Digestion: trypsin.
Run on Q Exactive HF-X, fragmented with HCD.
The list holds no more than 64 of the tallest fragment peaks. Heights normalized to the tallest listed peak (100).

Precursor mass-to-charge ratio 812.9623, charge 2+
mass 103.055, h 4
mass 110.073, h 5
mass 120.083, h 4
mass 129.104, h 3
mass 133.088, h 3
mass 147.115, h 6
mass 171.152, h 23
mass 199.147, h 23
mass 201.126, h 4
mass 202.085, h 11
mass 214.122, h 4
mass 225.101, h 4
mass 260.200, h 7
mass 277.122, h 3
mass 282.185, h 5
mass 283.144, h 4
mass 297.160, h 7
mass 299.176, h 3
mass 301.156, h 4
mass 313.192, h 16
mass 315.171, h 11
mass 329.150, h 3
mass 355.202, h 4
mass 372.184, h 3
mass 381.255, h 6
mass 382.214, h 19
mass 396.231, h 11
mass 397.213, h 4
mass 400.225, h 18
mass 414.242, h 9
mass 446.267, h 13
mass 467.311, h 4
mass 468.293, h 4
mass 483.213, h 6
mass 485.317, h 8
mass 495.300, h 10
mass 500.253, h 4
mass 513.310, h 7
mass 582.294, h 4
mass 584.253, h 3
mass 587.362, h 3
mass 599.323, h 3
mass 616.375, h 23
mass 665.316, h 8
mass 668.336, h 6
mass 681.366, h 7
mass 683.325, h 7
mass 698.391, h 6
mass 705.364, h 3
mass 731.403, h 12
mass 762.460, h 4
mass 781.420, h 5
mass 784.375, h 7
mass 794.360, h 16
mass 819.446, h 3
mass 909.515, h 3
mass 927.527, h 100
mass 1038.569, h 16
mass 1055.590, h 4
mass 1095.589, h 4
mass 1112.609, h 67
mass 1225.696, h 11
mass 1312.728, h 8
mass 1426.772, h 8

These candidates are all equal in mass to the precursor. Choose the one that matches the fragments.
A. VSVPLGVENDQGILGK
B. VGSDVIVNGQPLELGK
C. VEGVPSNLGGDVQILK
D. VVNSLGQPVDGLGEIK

Selected: D, VVNSLGQPVDGLGEIK. Count the b and y ions that match: 1 for A, 2 for B, 3 for C and 16 for D.

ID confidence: firm
Fragment matches: y1 (147.115), y2 (260.200), y4 (446.267), y6 (616.375), y7 (731.403), y9 (927.527), y10 (1055.590), y11 (1112.609), y12 (1225.696), y13 (1312.728), y14 (1426.772), b2 (199.147), b3 (313.192), b4 (400.225), b5 (513.310), b7 (698.391), y1-H2O (129.104), y9-H2O (909.515), y10-NH3 (1038.569), y11-NH3 (1095.589), b4-H2O (382.214), b5-H2O (495.300), b7-NH3 (681.366), a2 (171.152), a5 (485.317), int(SL) (201.126), int(NS) (202.085), int(VN) (214.122), int(GQP) (283.144), int(NSL-H2O) (297.160), int(LGQ) (299.176), int(VNS) (301.156), int(NSL) (315.171), int(LGQP) (396.231), int(VNSL) (414.242)